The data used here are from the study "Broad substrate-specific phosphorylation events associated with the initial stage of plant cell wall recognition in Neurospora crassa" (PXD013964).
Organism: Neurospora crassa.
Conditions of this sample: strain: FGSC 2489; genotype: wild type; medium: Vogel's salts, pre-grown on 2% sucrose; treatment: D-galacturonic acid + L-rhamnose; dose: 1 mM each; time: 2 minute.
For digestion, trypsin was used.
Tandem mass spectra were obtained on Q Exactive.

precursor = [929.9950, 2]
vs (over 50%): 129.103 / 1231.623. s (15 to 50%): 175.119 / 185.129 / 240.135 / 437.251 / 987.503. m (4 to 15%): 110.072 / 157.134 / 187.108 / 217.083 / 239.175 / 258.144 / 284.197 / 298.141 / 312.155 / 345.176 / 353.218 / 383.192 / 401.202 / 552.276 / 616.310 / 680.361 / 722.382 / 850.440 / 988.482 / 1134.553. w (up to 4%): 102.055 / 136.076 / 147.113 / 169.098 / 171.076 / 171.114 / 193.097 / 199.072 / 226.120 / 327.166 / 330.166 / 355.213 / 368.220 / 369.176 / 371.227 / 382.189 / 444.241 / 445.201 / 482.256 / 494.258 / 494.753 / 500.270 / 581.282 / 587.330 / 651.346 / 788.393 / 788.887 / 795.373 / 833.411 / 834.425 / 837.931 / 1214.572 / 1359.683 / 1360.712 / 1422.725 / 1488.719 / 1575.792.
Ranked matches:
* LAVSEKPFHQAVDYVR (99%)
Modifications: none; Theoretical neutral mass: 1857.9737 Da; Bond coverage: 13 of 15; Protein: Alcohol dehydrogenase 1 (adh-1, Q9P6C8); Position in protein: 251-266; Observed mass: 1857.975 Da; Specificity: one end was not made by the enzyme
Labelled peaks:
175.12 → y1
437.25 → y3
552.28 → y4
651.35 → y5
722.38 → y6
850.44 → y7
987.50 → y8
494.26 → y8(2+)
1134.55 → y9
1231.62 → y10
616.31 → y10(2+)
680.36 → y11(2+)
1575.79 → y13
788.39 → y13(2+)
837.93 → y14(2+)
185.13 → b2
284.20 → b3
371.23 → b4
500.27 → b5
1422.73 → b13
833.41 → y7-NH3
353.22 → b4-H2O
482.26 → b5-H2O
834.43 → b15-NH3(2+)
157.13 → a2
169.10 → VS-H2O internal
171.11 → AV internal
187.11 → VS internal
199.07 → SE-H2O internal
217.08 → SE internal
240.14 → EK-H2O internal
258.14 → EK internal
327.17 → SEK-H2O internal
345.18 → SEK internal
382.19 → PFH internal
444.24 → VSEK internal
581.28 → PFHQA internal
102.06 → Imm-E
110.07 → Imm-H
136.08 → Imm-Y